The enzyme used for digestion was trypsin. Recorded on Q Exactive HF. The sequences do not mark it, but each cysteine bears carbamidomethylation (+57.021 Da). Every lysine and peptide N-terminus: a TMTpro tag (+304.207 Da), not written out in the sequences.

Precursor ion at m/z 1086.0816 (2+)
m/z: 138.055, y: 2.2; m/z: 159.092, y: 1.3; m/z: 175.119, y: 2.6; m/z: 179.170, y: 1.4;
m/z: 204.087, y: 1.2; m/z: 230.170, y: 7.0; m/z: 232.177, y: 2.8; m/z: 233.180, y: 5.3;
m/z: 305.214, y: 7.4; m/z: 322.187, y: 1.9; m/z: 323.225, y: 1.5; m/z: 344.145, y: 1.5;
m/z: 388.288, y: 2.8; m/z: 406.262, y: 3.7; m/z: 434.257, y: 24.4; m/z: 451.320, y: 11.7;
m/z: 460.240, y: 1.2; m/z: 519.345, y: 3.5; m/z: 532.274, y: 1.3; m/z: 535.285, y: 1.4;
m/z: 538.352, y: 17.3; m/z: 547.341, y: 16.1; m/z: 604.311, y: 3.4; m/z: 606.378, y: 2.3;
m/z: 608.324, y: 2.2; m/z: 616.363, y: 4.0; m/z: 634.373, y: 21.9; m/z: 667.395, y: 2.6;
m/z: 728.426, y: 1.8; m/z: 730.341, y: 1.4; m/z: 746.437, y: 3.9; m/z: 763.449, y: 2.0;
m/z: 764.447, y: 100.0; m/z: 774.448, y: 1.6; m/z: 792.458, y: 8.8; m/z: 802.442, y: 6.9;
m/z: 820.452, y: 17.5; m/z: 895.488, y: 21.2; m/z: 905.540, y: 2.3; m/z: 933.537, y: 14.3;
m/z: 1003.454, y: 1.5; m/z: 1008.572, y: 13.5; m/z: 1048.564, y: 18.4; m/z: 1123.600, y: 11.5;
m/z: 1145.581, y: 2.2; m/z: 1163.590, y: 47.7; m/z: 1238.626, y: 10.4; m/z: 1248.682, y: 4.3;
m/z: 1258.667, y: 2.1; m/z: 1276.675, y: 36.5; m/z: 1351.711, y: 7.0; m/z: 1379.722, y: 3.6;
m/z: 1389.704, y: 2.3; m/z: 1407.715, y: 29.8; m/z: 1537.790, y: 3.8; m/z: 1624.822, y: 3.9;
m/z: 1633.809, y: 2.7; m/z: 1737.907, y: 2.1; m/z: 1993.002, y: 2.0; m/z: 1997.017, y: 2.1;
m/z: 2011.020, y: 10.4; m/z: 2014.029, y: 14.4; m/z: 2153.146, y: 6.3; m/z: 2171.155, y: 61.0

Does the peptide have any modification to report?
No, there is none to report.

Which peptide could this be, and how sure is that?
ELSWLDDLMPESK
Probability correct: 99%

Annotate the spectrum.
| m/z | ion |
|---|---|
| 451.320 | y1+ +K |
| 538.352 | y2+ +S |
| 667.395 | y3+ +E |
| 764.447 | y4+ +P |
| 895.488 | y5+ +M |
| 1008.572 | y6+ +L |
| 1123.600 | y7+ +D |
| 1238.626 | y8+ +D |
| 1351.711 | y9+ +L |
| 1537.790 | y10+ +W |
| 1624.822 | y11+ +S |
| 1737.907 | y12+ +L |
| 434.257 | b1+ +E |
| 547.341 | b2+ +L |
| 634.373 | b3+ +S |
| 820.452 | b4+ +W |
| 933.537 | b5+ +L |
| 1048.564 | b6+ +D |
| 1163.590 | b7+ +D |
| 1276.675 | b8+ +L |
| 1407.715 | b9+ +M |
| 1633.809 | b11+ +PE |
| 746.437 | y4-H2O+ |
| 616.363 | b3-H2O+ |
| 802.442 | b4-H2O+ |
| 1145.581 | b7-H2O+ |
| 1258.667 | b8-H2O+ |
| 1389.704 | b9-H2O+ |
| 406.262 | a1+ |
| 519.345 | a2+ |
| 606.378 | a3+ |
| 792.458 | a4+ |
| 905.540 | a5+ |
| 1248.682 | a8+ |
| 1379.722 | a9+ |
| 2171.155 | precursor+ |
| 344.145 | int LDD |
| 159.092 | imm W |
| 305.214 | cleaved tag |

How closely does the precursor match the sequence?
Theory gives m/z 1086.0811; the error is then +0.4 ppm.